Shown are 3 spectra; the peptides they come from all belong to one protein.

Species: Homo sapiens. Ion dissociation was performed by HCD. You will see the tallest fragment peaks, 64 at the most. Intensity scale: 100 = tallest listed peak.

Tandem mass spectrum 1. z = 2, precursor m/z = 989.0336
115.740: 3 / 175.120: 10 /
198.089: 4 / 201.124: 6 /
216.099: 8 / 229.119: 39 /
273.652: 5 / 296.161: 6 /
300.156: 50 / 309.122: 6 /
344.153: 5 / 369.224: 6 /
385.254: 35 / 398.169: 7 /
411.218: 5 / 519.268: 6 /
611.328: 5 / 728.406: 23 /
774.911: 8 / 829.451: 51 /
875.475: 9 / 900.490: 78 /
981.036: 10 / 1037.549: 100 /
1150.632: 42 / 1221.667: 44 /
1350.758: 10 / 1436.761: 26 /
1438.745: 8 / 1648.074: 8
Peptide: VEALQSQALHATSQQPLR - 0.99
What each peak is: 175.120 y1, 198.089 QS-H2O internal, 201.124 a2, 216.099 QS internal, 229.119 b2, 300.156 b3, 385.254 y3, 728.406 y6, 829.451 y7, 900.490 y8, 1037.549 y9, 1150.632 y10, 1221.667 y11, 1436.761 y13

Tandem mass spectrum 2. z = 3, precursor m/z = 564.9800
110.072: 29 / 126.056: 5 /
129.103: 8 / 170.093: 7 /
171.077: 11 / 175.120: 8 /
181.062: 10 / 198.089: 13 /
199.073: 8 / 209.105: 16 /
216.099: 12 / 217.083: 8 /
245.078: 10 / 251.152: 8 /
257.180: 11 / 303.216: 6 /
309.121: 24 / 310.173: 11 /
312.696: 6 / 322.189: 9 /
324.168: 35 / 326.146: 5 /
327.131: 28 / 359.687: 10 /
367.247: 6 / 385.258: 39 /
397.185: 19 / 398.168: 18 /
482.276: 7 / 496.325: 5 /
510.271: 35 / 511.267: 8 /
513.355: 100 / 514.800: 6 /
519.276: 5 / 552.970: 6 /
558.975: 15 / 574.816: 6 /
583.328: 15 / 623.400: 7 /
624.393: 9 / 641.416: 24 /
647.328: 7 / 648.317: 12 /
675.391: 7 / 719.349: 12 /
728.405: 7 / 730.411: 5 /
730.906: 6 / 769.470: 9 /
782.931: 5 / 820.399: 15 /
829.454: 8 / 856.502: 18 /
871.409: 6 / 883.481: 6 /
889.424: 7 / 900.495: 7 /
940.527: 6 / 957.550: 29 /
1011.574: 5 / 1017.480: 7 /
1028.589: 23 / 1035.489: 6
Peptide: QSQALHATSQQPLRK - 0.99
What each peak is: 110.072 imm. H, 129.103 y1-H2O, 198.089 b2-H2O, 199.073 b2-NH3, 209.105 HA internal, 216.099 b2, 251.152 LH internal, 257.180 y4++, 303.216 y2, 312.696 y5-NH3++, 322.189 ALH internal, 324.168 b6-H2O++, 326.146 b3-H2O, 327.131 b3-NH3, 359.687 b7-H2O++, 367.247 PLR internal, 397.185 b4-H2O, 398.168 b4-NH3, 496.325 y4-NH3, 510.271 b5-H2O, 513.355 y4, 514.800 y9++, 558.975 precursor-H2O+++, 574.816 y10-NH3++, 583.328 y10++, 624.393 y5-NH3, 641.416 y5, 647.328 b6-H2O, 648.317 b6-NH3, 675.391 y12++, 719.349 b7-NH3, 730.411 y13-H2O++, 730.906 y13-NH3++, 769.470 y6, 782.931 y14++, 820.399 b8-NH3, 856.502 y7, 940.527 y8-NH3, 957.550 y8, 1011.574 y9-NH3, 1028.589 y9, 1035.489 b10-NH3

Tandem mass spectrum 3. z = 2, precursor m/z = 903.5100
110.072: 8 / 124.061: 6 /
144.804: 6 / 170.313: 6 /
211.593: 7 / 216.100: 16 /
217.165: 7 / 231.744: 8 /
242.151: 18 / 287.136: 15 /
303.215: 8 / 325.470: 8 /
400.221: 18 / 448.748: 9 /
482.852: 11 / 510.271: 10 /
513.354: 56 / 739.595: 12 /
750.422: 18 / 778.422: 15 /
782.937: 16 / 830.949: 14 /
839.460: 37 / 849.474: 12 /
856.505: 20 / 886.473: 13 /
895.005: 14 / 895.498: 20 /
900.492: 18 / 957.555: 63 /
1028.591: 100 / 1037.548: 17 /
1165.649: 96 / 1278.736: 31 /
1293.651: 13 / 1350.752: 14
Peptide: LQSQALHATSQQPLRK - 0.99
What each peak is: 110.072 imm. H, 216.100 QS internal, 242.151 b2, 287.136 SQA internal, 303.215 y2, 400.221 SQAL internal, 510.271 b5-H2O, 513.354 y4, 778.422 b7, 782.937 y14++, 856.505 y7, 957.555 y8, 1028.591 y9, 1037.548 b10, 1165.649 y10, 1278.736 y11, 1293.651 b12

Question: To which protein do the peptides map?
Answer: Septin-8 (SEPTIN8, Q92599).

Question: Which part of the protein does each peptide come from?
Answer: VEALQSQALHATSQQPLR (405-422), LQSQALHATSQQPLRK (408-423), QSQALHATSQQPLRK (409-423).

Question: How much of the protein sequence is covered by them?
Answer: Sequence coverage is 4% (19 of 483 residues).